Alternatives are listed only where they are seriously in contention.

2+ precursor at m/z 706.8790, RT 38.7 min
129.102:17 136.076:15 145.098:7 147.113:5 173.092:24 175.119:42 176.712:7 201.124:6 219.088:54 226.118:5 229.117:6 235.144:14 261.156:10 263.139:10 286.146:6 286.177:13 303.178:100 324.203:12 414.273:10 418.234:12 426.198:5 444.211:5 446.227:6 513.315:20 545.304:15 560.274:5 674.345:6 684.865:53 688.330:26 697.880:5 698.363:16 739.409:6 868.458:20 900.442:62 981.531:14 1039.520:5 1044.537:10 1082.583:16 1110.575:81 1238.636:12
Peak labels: 175.119 (y1 +R) | 303.178 (y2 +Q) | 545.304 (y4 +LE) | 674.345 (y5 +E) | 900.442 (y7 +PE) | 173.092 (b2 +TA) | 286.177 (b3 +L) | 513.315 (b5 +AR) | 739.409 (b7 +PE) | 868.458 (b8 +E) | 981.531 (b9 +L) | 1110.575 (b10 +E) | 1238.636 (b11 +Q) | 286.146 (y2-NH3) | 1039.520 (y8-NH3) | 145.098 (a2) | 1082.583 (a10) | 697.880 (parent-H2O++) | 698.363 (parent-NH3++)
Matches: {"TALARPEELEQR": "confident"}
Molecular formula: C59H101N19O21 | Mass error: +1.1 ppm | Bonds covered: 8 of 11 | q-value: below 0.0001 | Source protein: NADH dehydrogenase [ubiquinone] iron-sulfur protein 4, mitochondrial (ND-18, Q9VWI0) | Protein's organism: Drosophila melanogaster | Order not shown by the fragments: T1-A2, A4-R5, P6-E7

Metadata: Sample from Drosophila melanogaster. Experimental condition: material: flight muscle. The sample was digested using trypsin. Data were collected with HCD fragmentation on Q Exactive HF.